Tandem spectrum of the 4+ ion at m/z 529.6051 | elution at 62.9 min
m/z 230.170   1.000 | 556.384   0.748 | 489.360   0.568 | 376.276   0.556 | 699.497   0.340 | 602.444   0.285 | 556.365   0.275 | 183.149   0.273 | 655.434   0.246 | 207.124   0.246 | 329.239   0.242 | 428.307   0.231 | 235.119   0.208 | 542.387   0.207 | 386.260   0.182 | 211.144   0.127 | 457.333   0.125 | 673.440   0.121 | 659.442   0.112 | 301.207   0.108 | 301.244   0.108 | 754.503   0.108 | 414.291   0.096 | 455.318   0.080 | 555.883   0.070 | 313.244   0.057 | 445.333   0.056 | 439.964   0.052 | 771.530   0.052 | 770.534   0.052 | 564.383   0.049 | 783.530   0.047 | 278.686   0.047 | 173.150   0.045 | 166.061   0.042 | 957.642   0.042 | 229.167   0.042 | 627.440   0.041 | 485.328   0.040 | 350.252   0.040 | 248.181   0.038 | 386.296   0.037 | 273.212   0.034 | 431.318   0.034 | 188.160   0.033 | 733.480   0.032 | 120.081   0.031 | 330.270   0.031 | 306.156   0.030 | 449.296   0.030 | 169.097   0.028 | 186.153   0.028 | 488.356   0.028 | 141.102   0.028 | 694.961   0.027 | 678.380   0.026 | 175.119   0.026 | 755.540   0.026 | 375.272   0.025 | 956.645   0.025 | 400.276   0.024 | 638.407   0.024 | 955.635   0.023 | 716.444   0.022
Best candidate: [+229.1629]-VVQVVK[+229.1629]PHAPLIK[+229.1629]
Estimated confidence: 99%
Could also be: nothing close
Mods: a TMT 6/10/11-plex tag on the N-terminus, a TMT 6/10/11-plex tag on K6 and a TMT 6/10/11-plex tag on K13; Error: +0.0 ppm; Matched intensity: 76%; Cleavages seen: 11 of 12; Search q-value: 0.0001; Precursor neutral mass: 2114.391 Da
Matched peaks:
| m/z | ion |
|---|---|
| 376.276 | y(1) |
| 489.360 | y(2) |
| 602.444 | y(3) |
| 699.497 | y(4) |
| 350.252 | y(4)++ |
| 770.534 | y(5) |
| 329.239 | b(1) |
| 428.307 | b(2) |
| 556.365 | b(3) |
| 655.434 | b(4) |
| 754.503 | b(5) |
| 556.384 | b(6)++ |
| 673.440 | b(8)++ |
| 449.296 | b(8)+++ |
| 638.407 | b(4)-NH3 |
| 301.244 | a(1) |
| 627.440 | a(4) |
| 141.102 | int. AP-CO |
| 169.097 | int. AP |
| 183.149 | int. PL-CO |
| 207.124 | int. PH-CO |
| 211.144 | int. PL |
| 235.119 | int. PH |
| 306.156 | int. PHA |
| 455.318 | int. K[+229.1629]P |
| 457.333 | int. VK[+229.1629] |
| 230.170 | whole tag |

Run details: Sample from Mus musculus. Enzyme: trypsin. Note that the instrument was Q Exactive HF.